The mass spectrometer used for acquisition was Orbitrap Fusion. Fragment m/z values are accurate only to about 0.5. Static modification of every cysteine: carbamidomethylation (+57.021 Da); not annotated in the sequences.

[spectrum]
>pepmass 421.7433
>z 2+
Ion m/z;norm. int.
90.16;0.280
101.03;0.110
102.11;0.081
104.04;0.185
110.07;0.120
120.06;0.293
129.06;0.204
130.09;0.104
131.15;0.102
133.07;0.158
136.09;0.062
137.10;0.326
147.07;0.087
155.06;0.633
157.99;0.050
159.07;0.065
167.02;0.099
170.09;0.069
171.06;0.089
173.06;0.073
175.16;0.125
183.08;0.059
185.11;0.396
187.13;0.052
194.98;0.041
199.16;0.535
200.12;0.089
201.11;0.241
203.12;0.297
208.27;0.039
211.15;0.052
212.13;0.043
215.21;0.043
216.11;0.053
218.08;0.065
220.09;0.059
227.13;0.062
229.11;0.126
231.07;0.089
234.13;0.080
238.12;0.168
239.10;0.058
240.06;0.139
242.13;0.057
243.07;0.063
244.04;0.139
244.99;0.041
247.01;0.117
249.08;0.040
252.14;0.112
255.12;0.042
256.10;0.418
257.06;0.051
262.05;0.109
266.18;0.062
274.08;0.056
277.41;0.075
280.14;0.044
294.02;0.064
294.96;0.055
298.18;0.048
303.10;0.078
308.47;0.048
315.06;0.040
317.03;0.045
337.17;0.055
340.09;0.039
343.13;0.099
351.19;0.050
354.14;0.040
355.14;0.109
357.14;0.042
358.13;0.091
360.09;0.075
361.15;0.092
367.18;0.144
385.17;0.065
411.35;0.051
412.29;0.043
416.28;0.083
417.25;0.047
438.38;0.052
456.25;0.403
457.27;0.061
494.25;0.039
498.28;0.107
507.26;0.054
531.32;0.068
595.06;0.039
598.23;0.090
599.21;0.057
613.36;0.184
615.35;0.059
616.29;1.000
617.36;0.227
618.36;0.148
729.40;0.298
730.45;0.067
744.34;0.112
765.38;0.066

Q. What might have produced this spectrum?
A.
1. LLCTVAR[+10.0083]: 0.99

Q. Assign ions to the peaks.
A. y1-H2O+ at 167.02, y1+ at 185.11, a2+ at 199.16, b2+ at 227.13, y2-H2O+ at 238.12, y2+ at 256.10, y3-H2O+ at 337.17, y3+ at 355.14, y4+ at 456.25, y4+ iso1 at 457.27, y5-H2O+ at 598.23, y5+ at 616.29, y5+ iso1 at 617.36, y6+ at 729.40, y6+ iso1 at 730.45

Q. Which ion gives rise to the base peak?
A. m/z 616.29 = y5+; the last 5 residues (CTVAR), charge 1+.

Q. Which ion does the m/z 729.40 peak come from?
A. The ion y6+ accounts for m/z 729.40: the last 6 residues (LCTVAR), charge 1+.

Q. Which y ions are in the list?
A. y1, y2, y3, y4, y5 and y6.